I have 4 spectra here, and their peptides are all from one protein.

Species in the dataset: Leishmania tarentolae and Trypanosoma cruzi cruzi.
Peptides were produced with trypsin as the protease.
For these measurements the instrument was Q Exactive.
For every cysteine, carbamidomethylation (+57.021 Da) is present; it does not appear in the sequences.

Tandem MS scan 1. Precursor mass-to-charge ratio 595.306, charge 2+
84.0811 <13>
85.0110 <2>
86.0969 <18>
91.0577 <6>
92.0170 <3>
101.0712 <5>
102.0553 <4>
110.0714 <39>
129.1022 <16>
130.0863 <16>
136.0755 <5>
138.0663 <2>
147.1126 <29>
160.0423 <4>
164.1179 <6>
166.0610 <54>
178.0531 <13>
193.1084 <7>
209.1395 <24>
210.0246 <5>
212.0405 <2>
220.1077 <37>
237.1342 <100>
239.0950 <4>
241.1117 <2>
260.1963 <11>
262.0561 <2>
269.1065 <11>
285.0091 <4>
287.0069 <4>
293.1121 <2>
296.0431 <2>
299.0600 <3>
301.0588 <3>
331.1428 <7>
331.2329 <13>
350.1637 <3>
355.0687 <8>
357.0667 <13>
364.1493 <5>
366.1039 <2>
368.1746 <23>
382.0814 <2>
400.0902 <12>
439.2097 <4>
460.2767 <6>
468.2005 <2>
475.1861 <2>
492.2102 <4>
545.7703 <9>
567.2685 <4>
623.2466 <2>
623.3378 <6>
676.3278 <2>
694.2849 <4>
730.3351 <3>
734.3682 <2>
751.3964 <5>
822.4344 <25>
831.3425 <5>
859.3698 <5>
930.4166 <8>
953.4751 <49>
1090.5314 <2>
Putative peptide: VHMAQYEALK (0.99)
Interpreted peaks:
84.0811 immonium K-NH3
86.0969 immonium L/I
101.0712 immonium Q
102.0553 immonium E
110.0714 immonium H
129.1022 y_1-H2O
130.0863 y_1-NH3
136.0755 immonium Y
147.1126 y_1
209.1395 a_2
237.1342 b_2
241.1117 internal-HM-CO
260.1963 y_2
269.1065 internal-HM
293.1121 internal-YE
331.1428 internal-MAQ
331.2329 y_3
350.1637 b_3-H2O
364.1493 internal-YEA
368.1746 b_3
439.2097 b_4
460.2767 y_4
468.2005 internal-HMAQ
492.2102 internal-AQYE
545.7703 y_9++
567.2685 b_5
623.3378 y_5
730.3351 b_6
734.3682 y_6-NH3
751.3964 y_6
822.4344 y_7
859.3698 b_7
930.4166 b_8
953.4751 y_8
1090.5314 y_9

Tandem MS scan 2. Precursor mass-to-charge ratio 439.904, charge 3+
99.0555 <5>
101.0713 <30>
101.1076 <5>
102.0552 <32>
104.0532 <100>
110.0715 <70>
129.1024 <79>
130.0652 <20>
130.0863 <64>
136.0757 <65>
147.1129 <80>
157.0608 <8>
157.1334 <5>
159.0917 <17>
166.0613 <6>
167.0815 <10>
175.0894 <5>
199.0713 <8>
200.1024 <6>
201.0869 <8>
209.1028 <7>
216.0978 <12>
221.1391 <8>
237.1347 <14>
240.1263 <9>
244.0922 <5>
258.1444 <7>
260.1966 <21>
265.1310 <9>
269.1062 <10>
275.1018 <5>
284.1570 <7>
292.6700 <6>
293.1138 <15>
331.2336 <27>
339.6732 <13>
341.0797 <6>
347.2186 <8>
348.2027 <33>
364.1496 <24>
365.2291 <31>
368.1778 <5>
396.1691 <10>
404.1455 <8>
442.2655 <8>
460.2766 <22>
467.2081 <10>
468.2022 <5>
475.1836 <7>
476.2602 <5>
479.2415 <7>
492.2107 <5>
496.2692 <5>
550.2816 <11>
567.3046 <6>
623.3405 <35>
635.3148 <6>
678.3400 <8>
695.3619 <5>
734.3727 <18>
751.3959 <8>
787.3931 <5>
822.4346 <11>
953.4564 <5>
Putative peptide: KVHMAQYEALK (0.99)
Interpreted peaks:
101.0713 immonium Q
101.1076 a_1
102.0552 immonium E
104.0532 immonium M
110.0715 immonium H
129.1024 y_1-H2O
130.0863 y_1-NH3
136.0757 immonium Y
147.1129 y_1
200.1024 internal-AQ
201.0869 internal-EA
237.1347 internal-VH
240.1263 b_4-NH3++
260.1966 y_2
269.1062 internal-HM
275.1018 internal-YE-H2O
284.1570 b_5++
293.1138 internal-YE
331.2336 y_3
339.6732 b_6-NH3++
347.2186 b_3-H2O
348.2027 b_3-NH3
364.1496 internal-YEA
365.2291 b_3
368.1778 internal-VHM
442.2655 y_4-H2O
460.2766 y_4
468.2022 internal-HMAQ
479.2415 b_4-NH3
492.2107 internal-AQYE
496.2692 b_4
550.2816 b_5-NH3
567.3046 b_5
623.3405 y_5
678.3400 b_6-NH3
695.3619 b_6
734.3727 y_6-NH3
751.3959 y_6
822.4346 y_7

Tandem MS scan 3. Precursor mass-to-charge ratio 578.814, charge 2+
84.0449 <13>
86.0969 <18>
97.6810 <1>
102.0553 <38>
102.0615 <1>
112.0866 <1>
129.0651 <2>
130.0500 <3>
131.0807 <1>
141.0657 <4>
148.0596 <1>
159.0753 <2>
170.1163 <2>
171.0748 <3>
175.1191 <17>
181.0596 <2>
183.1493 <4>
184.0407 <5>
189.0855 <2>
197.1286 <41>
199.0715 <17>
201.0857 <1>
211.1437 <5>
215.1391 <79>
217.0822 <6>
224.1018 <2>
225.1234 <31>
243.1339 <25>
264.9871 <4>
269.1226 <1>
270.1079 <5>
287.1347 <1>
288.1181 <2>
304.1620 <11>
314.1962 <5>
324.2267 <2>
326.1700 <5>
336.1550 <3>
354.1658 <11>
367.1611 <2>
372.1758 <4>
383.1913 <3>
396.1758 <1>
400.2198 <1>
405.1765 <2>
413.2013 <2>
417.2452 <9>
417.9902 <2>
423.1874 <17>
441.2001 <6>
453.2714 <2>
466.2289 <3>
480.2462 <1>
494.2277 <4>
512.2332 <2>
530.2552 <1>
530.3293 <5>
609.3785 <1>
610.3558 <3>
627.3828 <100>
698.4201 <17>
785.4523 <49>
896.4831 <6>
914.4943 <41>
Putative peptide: ELESAPLIER (0.99)
Interpreted peaks:
84.0449 immonium E-H2O
86.0969 immonium L/I
102.0553 a_1
112.0866 immonium R-NH3
131.0807 internal-SA-CO
141.0657 internal-SA-H2O
159.0753 internal-SA
175.1191 y_1
183.1493 internal-PL-CO
189.0855 internal-ES-CO
199.0715 internal-ES-H2O
211.1437 internal-PL
215.1391 a_2
217.0822 internal-ES
225.1234 b_2-H2O
243.1339 b_2
270.1079 internal-ESA-H2O
287.1347 y_2-NH3
288.1181 internal-ESA
304.1620 y_2
314.1962 y_5++
324.2267 internal-PLI
354.1658 b_3-H2O
372.1758 b_3
400.2198 y_3-NH3
417.2452 y_3
441.2001 b_4-H2O
453.2714 internal-PLIE
512.2332 b_5-H2O
530.3293 y_4
609.3785 y_5-H2O
610.3558 y_5-NH3
627.3828 y_5
698.4201 y_6
785.4523 y_7
896.4831 y_8-H2O
914.4943 y_8

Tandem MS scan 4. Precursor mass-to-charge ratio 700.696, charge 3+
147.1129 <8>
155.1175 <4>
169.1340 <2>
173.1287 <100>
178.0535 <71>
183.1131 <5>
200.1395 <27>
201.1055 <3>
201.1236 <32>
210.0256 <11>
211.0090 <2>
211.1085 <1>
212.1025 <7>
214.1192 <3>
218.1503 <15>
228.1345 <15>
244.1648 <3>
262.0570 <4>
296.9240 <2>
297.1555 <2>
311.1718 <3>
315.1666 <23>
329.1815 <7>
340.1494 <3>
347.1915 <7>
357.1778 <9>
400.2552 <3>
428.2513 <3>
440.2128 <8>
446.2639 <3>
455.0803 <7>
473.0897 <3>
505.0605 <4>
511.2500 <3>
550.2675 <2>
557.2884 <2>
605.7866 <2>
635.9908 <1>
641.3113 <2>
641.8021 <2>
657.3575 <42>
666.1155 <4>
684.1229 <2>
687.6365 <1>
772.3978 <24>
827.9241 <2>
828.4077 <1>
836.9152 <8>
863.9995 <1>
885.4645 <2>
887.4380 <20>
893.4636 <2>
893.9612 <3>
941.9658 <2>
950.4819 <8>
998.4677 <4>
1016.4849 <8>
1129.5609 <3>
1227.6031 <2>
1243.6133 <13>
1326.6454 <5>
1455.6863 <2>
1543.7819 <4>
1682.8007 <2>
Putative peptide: TVNIEPGSNRFLDPNVEAK (0.99)
Interpreted peaks:
147.1129 y_1
173.1287 a_2
183.1131 b_2-H2O
200.1395 y_2-H2O
201.1236 b_2
212.1025 internal-PN
214.1192 internal-VN
218.1503 y_2
228.1345 internal-NI
297.1555 b_3-H2O
311.1718 internal-PNV
315.1666 b_3
329.1815 y_6++
347.1915 y_3
357.1778 internal-NIE
400.2552 a_4
428.2513 b_4
440.2128 internal-LDPN
446.2639 y_4
511.2500 internal-PNVEA
557.2884 b_5
657.3575 y_6
772.3978 y_7
827.9241 b_15++
828.4077 y_15-NH3++
836.9152 y_15++
885.4645 y_8
893.4636 y_16++
893.9612 y_16++ isotope
941.9658 b_17++
950.4819 y_17++
1543.7819 y_14

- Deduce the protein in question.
  Ribosomal protein L11, putative (LtaPh_2722900, A0A640KJI4, Leishmania tarentolae).

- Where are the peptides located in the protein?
  TVNIEPGSNRFLDPNVEAK (16-34), KVHMAQYEALK (219-229), VHMAQYEALK (220-229), ELESAPLIER (232-241).

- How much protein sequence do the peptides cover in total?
  The sequence coverage is 40 of 345 residues, equal to 12%.